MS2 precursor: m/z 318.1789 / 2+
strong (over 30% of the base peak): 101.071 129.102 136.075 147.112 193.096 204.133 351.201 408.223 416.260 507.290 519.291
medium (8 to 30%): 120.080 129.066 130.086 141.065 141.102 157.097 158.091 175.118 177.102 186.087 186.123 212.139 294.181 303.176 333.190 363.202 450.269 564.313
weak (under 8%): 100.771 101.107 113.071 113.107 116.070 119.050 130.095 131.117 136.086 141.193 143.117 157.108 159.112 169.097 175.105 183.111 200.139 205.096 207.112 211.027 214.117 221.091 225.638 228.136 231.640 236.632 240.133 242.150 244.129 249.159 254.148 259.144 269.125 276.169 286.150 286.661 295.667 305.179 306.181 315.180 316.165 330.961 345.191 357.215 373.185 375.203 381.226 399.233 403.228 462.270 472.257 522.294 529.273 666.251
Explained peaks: 147.112 -> y1, 204.133 -> y2, 408.223 -> y4, 507.290 -> y5, 254.148 -> y5²⁺, 564.313 -> y6, 129.066 -> b2, 228.136 -> b3, 375.203 -> b4, 129.102 -> y1-H2O, 130.086 -> y1-NH3, 186.123 -> y2-H2O, 244.129 -> y3-NH3, 101.071 -> a2, 200.139 -> a3, 101.107 -> immonium K, 120.080 -> immonium F
Putative peptide: AGVFGGK (98%)
Modifications: none
Elemental formula: C29H46N8O8
Monoisotopic mass: 634.3439 Da
Error: -1.0 ppm
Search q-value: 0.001
Order not fixed by the main ion series: none

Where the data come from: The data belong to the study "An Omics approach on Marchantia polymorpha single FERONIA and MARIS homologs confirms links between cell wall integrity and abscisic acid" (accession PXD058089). In terms of species, the sample is from Marchantia polymorpha. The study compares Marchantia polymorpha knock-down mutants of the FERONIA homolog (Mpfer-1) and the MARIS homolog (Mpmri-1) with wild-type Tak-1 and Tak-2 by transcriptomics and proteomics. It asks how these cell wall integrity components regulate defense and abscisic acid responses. Sample conditions: run type: fraction series; material: thallus with rhizoids; pooled conditions: Tak-1, Tak-2, Mpfer-1, Mpmri-1; extract: strong cation exchange fractionation; fraction: SCX fraction 7. The proteins underwent trypsin digestion. Data were collected with HCD fragmentation on Q Exactive Plus.